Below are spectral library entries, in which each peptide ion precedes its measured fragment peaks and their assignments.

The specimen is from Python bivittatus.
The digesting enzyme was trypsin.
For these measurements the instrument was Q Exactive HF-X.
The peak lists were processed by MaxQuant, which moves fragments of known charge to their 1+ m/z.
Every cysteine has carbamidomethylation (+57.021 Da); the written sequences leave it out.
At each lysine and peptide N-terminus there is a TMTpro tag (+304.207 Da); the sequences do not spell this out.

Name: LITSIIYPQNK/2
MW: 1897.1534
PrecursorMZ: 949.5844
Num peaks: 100
110.072 459
115.087 44
120.081 232
136.076 112 immonium Y
138.055 36
158.045 69
159.092 49
173.150 58
175.119 161
175.156 38
179.170 61
183.149 41
185.092 69
212.103 42
213.088 42
217.082 60
226.119 90
227.102 48
230.170 464
232.177 89
233.180 197
245.077 307
259.093 52
273.072 154
288.203 51
305.214 435 cleaved tag
323.225 867
348.257 37
356.109 61
362.236 41
374.120 86
388.288 184
390.304 100 a1
392.247 86
402.115 278
404.283 48
418.299 393 b1
420.242 39
450.317 47
451.320 999 y1
465.246 50
505.331 84
531.157 205
531.383 193 b2
534.359 59
548.373 51
550.389 202
562.353 48
564.405 178
565.364 110 y2
580.363 111
584.880 93
614.195 102
617.797 46
632.204 59
632.430 61 b3
679.220 38
695.389 97
697.231 270
699.414 63
715.242 213
719.462 143 b4
737.413 41
755.439 36
776.431 45
786.279 247
790.474 732 y4
806.421 57
814.535 39 b5-H2O
815.538 43
824.431 152
832.545 167 b5
918.021 85
929.500 64
939.458 53
945.631 167 b6
946.635 197 b6 13C
953.541 240 y5
994.050 37
996.481 511
1066.621 111 y6
1108.696 244 b7
1132.569 41
1133.537 331
1143.066 68
1234.585 217
1267.741 41
1282.795 252
1315.262 37
1346.716 36
1347.666 45
1348.682 57
1368.788 49
1473.386 56
1479.056 36
1479.743 38
1738.016 165
1743.044 172
1881.137 81
1899.168 894
How sure: almost certain, 99%

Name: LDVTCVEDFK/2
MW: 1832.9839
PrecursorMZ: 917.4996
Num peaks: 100
110.072 65
120.081 44 immonium F
136.076 28
138.055 46
173.150 27
175.119 52
176.160 12
179.170 27
183.149 13
211.145 12
230.170 215
232.177 54
233.180 95
247.108 12
248.194 20
251.204 12
265.119 38
274.096 20
293.114 27
305.215 227 cleaved tag
323.225 85
376.288 13
388.288 87
390.304 95 a1
404.283 36
418.298 253 b1
420.241 15
428.236 14
451.320 308 y1
475.226 11
505.332 15 a2
508.342 12
533.326 487 b2
538.353 13
542.293 38
550.390 18
562.355 11
576.369 24
591.825 12
598.389 452 y2
604.400 20 a3
605.398 27
616.909 11
632.394 202 b3
675.438 33
689.356 23
689.414 17
713.371 12
713.416 181 y3
733.442 118 b4
789.479 42
802.464 47
824.448 22 y4-H2O
842.459 157 y4
856.489 16
865.478 20 a5
866.480 27
874.492 12
875.463 31 b5-H2O
890.527 17
893.473 151 b5
901.531 19
902.536 21
941.525 40 y5
942.529 40 y5 13C
947.444 17
965.552 20
992.541 57 b6
993.544 69 b6 13C
1076.475 22
1079.483 36
1086.593 23
1088.595 10
1094.594 13
1101.556 120 y6
1121.585 132 b7
1146.551 22
1202.605 150 y7
1236.610 353 b8
1257.567 11
1301.674 198 y8
1356.687 24
1383.681 92 b9
1400.684 11
1402.688 11
1417.703 109
1441.678 17
1448.708 23
1514.715 11
1530.783 42
1551.789 14
1602.823 39
1605.829 58
1655.836 67
1660.855 94
1673.857 441
1678.872 695
1680.048 13
1816.983 52
1834.994 999
How sure: almost certain, 99%

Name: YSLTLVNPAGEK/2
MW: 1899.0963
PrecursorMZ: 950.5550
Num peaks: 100
110.072 18
136.076 16 immonium Y
173.150 19
175.119 30
179.170 20
212.103 19 internal NP
226.119 15 internal PAG
230.170 249
232.177 44
233.180 102
248.194 20
288.203 144
305.214 227 cleaved tag
323.225 41
355.161 20 internal PAGE
385.171 19
388.289 109
418.299 28
440.283 131 a1
450.317 18
451.320 431 y1
468.278 353 b1
491.296 25
504.279 32
522.359 27
527.316 30 a2
537.299 27 b2-H2O
555.310 241 b2
573.301 16
576.310 20
580.363 91 y2
637.384 368 y3
640.399 80 a3
645.338 26
648.348 15
649.351 41
650.388 47 b3-H2O
668.394 243 b3
676.357 26
690.354 20
708.422 88 y4
716.357 37
725.414 53
741.447 37 a4
751.431 102 b4-H2O
759.380 23
764.396 30
768.437 15
769.442 483 b4
787.464 53 y5-H2O
791.421 35
794.538 32
804.474 15
805.474 999 y5
825.469 15
838.500 29
854.531 84 a5
864.516 180 b5-H2O
882.526 467 b5
901.504 19 y6-H2O
902.490 63 y6-NH3
919.517 486 y6
924.463 18
930.486 28
932.446 27
953.598 54 a6
968.549 22
976.679 39
981.594 503 b6
1004.674 45
1018.586 186 y7
1022.533 24
1029.554 30
1050.616 26
1067.643 55 a7
1077.630 17 b7-H2O
1095.637 470 b7
1131.670 100 y8
1192.690 23 b8
1215.769 30
1232.718 102 y9
1263.729 50 b9
1314.839 32
1345.279 18
1345.792 76 y10
1421.774 40
1427.922 24
1432.836 72 y11
1449.793 41 b11
1595.894 39
1667.932 18
1670.942 26
1712.970 22
1722.946 23
1725.966 50
1738.968 205
1743.984 451
1845.028 34
1882.084 134
1900.105 955 parent
How sure: almost certain, 99%

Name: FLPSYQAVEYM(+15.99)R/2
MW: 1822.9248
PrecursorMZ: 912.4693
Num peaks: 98
110.072 49
112.087 11 immonium R-NH3
120.081 44 immonium F
136.076 53 immonium Y
138.055 12
157.109 11 y1-H2O
158.092 13 y1-NH3
175.119 116 y1
179.170 19
185.092 11
201.098 13
209.270 40
209.278 24
216.122 14
229.118 10
230.170 103
232.177 23
233.180 62
241.130 13
288.203 21
304.231 13
305.214 107 cleaved tag
323.225 82
374.161 17
388.287 27
390.304 15
404.193 12
404.283 12
418.299 21
421.219 53 y3-CH4SO
424.288 72 a1
447.756 14
451.320 93
452.283 274 b1
467.268 13
468.191 11 y3-NH3
476.214 20 internal PSYQ
485.218 17 y3
513.280 12
537.373 42 a2
547.250 16 internal PSYQA
550.262 14 y4-CH4SO
565.367 258 b2
646.319 19 internal PSYQAV
649.330 14 y5-CH4SO
720.366 23 y6-CH4SO
731.443 13 b4-H2O
749.451 28 b4
775.361 12
818.496 11
838.918 13
848.429 11 y7-CH4SO
860.918 39
884.517 12
894.529 14
903.970 13
1011.487 18 y8-CH4SO
1033.483 15
1040.573 31 b6
1098.518 18 y9-CH4SO
1111.611 77 b7
1177.555 17
1180.551 20
1195.574 354 y10-CH4SO
1210.680 39 b8
1224.597 10
1251.582 12
1259.570 56 y10
1308.656 135 y11-CH4SO
1339.726 42 b9
1372.654 13 y11
1455.725 32
1474.794 27 a10
1502.780 19 b10
1527.759 29
1530.767 35
1559.692 25
1563.707 99
1581.775 26
1582.767 41
1598.797 693
1602.812 113
1603.819 309
1608.737 54
1626.789 37
1630.802 22
1648.782 16
1662.801 68
1664.794 23
1666.821 17
1717.911 22
1741.925 19
1746.844 25
1759.933 999
1764.858 61
1819.847 13
1823.927 210 parent
1824.066 63
How sure: almost certain, 99%

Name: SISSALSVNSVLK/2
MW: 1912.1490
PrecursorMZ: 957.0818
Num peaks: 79
173.149 15
179.170 22
202.082 11 internal NS
230.170 191
232.177 40
233.180 110
248.193 10
283.140 12 internal SVN-H2O
301.150 22 internal SVN
305.214 145 cleaved tag
323.225 12
359.192 11 internal ISSA
364.251 35 a1
370.172 11
374.236 24
388.288 53
392.246 284 b1
450.317 18
451.320 583 y1
469.241 12
477.336 64 a2
487.320 42 b2-H2O
505.330 178 b2
563.401 10
564.404 405 y2
574.352 19 b3-H2O
592.363 147 b3
651.399 28 a4
661.384 47 b4-H2O
663.473 106 y3
679.395 148 b4
704.419 14
709.428 12
722.437 58 a5
732.421 81 b5-H2O
750.432 312 b5
750.505 138 y4
835.521 34 a6
847.521 24 y5-NH3
863.516 270 b6
864.551 221 y5
890.513 13
895.531 12
922.555 21 a7
932.537 144 b7-H2O
950.548 229 b7
963.616 85 y6
1003.597 17
1021.623 19 a8
1031.606 189 b8-H2O
1049.616 59 b8
1050.648 184 y7
1135.667 11 a9
1163.656 99 b9
1163.734 60 y8
1222.696 14 a10
1232.679 66 b10-H2O
1234.770 44 y9
1247.692 11
1250.691 125 b10
1252.712 10
1321.793 48 y10
1331.748 96 b11-H2O
1349.759 80 b11
1408.834 74 y11
1445.820 13 b12-NH3
1462.843 99 b12
1521.919 30 y12
1608.950 49
1680.987 25
1683.995 42
1723.000 11
1735.001 74
1739.016 73
1752.018 337
1757.036 462
1877.131 11
1895.138 123
1913.156 999 parent
How sure: almost certain, 99%

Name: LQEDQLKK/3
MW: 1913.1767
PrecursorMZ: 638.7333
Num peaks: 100
110.072 116
136.076 40
173.150 65
175.119 113
176.160 58
178.167 77
179.170 89
209.458 184
230.170 616
232.177 228
233.180 380
244.093 39
248.194 63
258.109 37
276.217 70
288.203 49
304.231 59
305.215 734 cleaved tag
322.241 40
323.225 64
355.125 51 internal QED-H2O
356.108 37
373.136 90 internal QED
388.288 321
390.304 323 a1
418.299 645 b1
442.315 47 y2 2+
451.320 665 y1
518.362 44 a2
546.358 296 b2
561.351 45
563.356 72
647.406 41 a3
675.399 202 b3
722.487 63
723.488 174
725.495 54
726.497 114
728.502 134
790.427 626 b4
807.452 77
835.568 38
836.569 126
838.580 134
841.586 88
871.525 44
883.622 140 y2
890.487 103 a5
918.485 399 b5
946.612 49
947.606 418
963.627 55
964.629 127
969.648 60
996.705 38 y3
1003.573 44 a6
1031.569 245 b6
1046.573 38
1048.599 43
1052.555 314
1055.567 63
1057.575 107
1078.651 98
1081.669 44
1083.666 81
1107.739 48 y4-NH3
1124.764 228 y4
1153.633 49
1208.701 39
1212.691 316
1239.787 49 y5
1303.734 209
1307.746 256
1318.731 107
1322.745 134
1336.755 87
1340.767 88
1449.834 164
1453.854 111
1463.874 86 b7
1479.870 74 y7-NH3
1496.892 91 y7
1521.872 197
1528.898 236
1575.891 394
1581.907 102
1585.920 234
1591.916 197
1593.911 999
1597.932 140
1598.930 317
1601.942 162
1603.948 653
1609.971 132
1682.007 67
1685.021 71
1736.023 87
1739.038 68
1754.049 987
1758.064 686
How sure: almost certain, 99%